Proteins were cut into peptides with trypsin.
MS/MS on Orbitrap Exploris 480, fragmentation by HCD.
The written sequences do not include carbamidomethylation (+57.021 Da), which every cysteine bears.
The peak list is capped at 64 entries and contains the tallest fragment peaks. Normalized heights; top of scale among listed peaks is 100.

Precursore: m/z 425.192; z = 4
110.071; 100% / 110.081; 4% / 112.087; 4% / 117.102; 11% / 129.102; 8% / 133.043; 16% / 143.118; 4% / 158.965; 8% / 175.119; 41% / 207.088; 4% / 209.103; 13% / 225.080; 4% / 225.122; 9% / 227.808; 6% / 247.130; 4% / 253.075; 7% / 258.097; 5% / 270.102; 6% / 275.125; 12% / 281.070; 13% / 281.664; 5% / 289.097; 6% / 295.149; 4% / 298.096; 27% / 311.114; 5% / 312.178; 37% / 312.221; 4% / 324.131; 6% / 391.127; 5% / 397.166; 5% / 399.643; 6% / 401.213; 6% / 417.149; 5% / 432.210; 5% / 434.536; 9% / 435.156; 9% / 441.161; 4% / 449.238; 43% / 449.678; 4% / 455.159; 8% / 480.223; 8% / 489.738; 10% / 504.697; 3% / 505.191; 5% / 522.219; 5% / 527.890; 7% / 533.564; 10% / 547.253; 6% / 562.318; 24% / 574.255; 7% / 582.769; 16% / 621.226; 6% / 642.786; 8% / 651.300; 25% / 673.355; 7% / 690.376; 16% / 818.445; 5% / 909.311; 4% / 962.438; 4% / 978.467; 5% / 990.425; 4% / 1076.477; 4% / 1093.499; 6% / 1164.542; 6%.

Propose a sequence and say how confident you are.
1. VCHHADCQQLHHR - 0.99

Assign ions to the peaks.
m/z 110.071: Imm-H
m/z 449.238: y3
m/z 175.119: y1
m/z 312.178: y2
m/z 298.096: internal CH
m/z 651.300: y10^2
m/z 562.318: y4
m/z 690.376: y5
m/z 133.043: Imm-C(cam)
m/z 582.769: y9^2
m/z 209.103: internal HA
m/z 275.125: internal HH
m/z 489.738: y7^2
m/z 533.564: y12^3
m/z 225.122: y3^2
m/z 435.156: internal CHH
m/z 434.536: y10^3
m/z 642.786: y10-NH3^2
m/z 480.223: y11^3
m/z 574.255: y9-NH3^2
m/z 673.355: y5-NH3
m/z 324.131: internal HAD
m/z 547.253: y8^2
m/z 1093.499: y8
m/z 401.213: y6-NH3^2
m/z 270.102: internal CH-CO
m/z 1164.542: y9
m/z 289.097: internal CQ
m/z 397.166: b3
m/z 281.664: y4^2
m/z 432.210: y3-NH3
m/z 978.467: y7
m/z 818.445: y6
m/z 295.149: y2-NH3
m/z 112.087: Imm-R-NH3
m/z 247.130: internal HH-CO
m/z 1076.477: y8-NH3
m/z 504.697: b8^2